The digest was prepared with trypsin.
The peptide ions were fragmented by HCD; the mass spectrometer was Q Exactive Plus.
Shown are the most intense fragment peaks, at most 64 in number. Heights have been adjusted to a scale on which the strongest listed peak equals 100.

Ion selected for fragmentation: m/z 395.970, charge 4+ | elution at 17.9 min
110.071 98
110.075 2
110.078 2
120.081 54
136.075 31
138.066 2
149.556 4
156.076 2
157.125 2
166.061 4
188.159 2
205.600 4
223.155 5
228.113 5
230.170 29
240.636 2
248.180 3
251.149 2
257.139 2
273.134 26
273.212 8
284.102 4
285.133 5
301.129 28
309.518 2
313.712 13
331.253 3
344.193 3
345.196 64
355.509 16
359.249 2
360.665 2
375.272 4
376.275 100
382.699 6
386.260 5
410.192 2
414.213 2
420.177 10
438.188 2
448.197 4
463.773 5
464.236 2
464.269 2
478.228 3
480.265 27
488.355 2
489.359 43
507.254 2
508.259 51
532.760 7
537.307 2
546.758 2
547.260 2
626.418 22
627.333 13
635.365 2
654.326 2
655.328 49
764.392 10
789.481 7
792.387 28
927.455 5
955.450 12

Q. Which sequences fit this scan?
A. [+229.1629]-DYFHYHIK[+229.1629]
Assignment confidence: 99%

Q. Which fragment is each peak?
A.
- 110.071: immonium H
- 120.081: immonium F
- 136.075: immonium Y
- 223.155: int. HI-CO
- 230.170: tag ion
- 251.149: int. HI
- 257.139: int. FH-CO
- 273.134: int. HY-CO
- 285.133: int. FH
- 301.129: int. HY
- 309.518: y5+++
- 313.712: y3++
- 345.196: b1
- 359.249: y1-NH3
- 376.275: y1
- 414.213: int. YHI
- 438.188: int. HYH
- 448.197: int. YFH
- 463.773: y5++
- 478.228: b5++
- 480.265: a2
- 489.359: y2
- 508.259: b2
- 537.307: y6++
- 546.758: b6++
- 547.260: b6++ isotope
- 626.418: y3
- 627.333: a3
- 655.328: b3
- 764.392: a4
- 789.481: y4
- 792.387: b4
- 927.455: a5
- 955.450: b5

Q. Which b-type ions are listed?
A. b1, b2, b3, b4, b5 and b6.

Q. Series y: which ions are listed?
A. y1, y2, y3, y4, y5 and y6.

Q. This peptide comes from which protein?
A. Arp2/3 complex 34 kDa subunit (CTHT_0003440, G0RZM0, Chaetomium thermophilum), residues 267 to 274.

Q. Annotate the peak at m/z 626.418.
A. The peak at m/z 626.418 belongs to y3, i.e. the last 3 residues (HIK), charge 1+.